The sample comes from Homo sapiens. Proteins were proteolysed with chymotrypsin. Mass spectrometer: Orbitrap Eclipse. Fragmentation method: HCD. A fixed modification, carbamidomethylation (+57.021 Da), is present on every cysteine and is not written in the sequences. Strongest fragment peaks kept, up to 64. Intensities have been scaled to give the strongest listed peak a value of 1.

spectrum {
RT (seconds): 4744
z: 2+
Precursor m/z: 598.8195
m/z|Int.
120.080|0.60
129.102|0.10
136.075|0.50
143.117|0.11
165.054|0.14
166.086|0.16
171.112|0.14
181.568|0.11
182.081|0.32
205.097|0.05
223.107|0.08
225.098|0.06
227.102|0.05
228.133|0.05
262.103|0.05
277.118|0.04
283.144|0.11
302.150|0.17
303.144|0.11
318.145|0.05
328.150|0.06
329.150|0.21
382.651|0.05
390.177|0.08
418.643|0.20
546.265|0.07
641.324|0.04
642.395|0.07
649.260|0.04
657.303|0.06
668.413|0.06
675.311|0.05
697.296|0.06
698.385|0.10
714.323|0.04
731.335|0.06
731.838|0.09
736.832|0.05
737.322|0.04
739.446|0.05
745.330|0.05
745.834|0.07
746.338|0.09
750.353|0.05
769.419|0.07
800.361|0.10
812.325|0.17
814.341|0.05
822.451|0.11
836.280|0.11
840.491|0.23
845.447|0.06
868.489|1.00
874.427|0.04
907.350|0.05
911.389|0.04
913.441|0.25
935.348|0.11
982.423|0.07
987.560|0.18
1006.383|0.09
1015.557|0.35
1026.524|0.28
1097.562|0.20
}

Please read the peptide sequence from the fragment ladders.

Charge 2+ and m/z 598.8195 put the neutral mass of the precursor at 1195.624 Da.

Start at 19.018 (water plus a proton) and follow the y series from the C-terminus:
y1 182.081: +163.063 = Y
y2 329.150: +147.069 = F
y(n) 800.361: +471.211 = a gap of unknown composition
y(n) 913.441: +113.080 = L/I
y(n) 1026.524: +113.083 = L/I
y(n) 1097.562: +71.038 = A
From the final y ion to the whole peptide (MH+): 99.07 = V

The b series is read from the N-terminus and starts from a proton (1.007):
b2 171.112: +170.105 = possibly A + V, or G + L/I (order not shown)
b(n) 668.413: +497.301 = a gap of unknown composition
b(n) 739.446: +71.033 = A
b(n) 868.489: +129.043 = E
b(n) 1015.557: +147.068 = F
The last b ion falls 163.06 short of MH+ minus water, which corresponds to Y

The complement of y 800.361 lies 271.14 from b 668.413: possibly D + R (order not shown)

Together the steps give VALL[271.14]AEFY, with each open stretch written as its mass. Each L may be isoleucine.

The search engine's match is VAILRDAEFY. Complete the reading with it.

RD accounts for the 271.14 gap (calc. 271.128).
Its calculated mass is 1195.624 Da, and the precursor gives 1195.624.

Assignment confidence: near certain, 99%
Interpreted peaks: Imm-F = 120.080, Imm-Y = 136.075, a2 = 143.117, b2 = 171.112, y1 = 182.081, internal EF = 277.118, y2 = 329.150, b6 = 668.413, b7 = 739.446, y6 = 800.361, a8 = 840.491, b8 = 868.489, y7 = 913.441, a9 = 987.560, b9 = 1015.557, y8 = 1026.524, y9 = 1097.562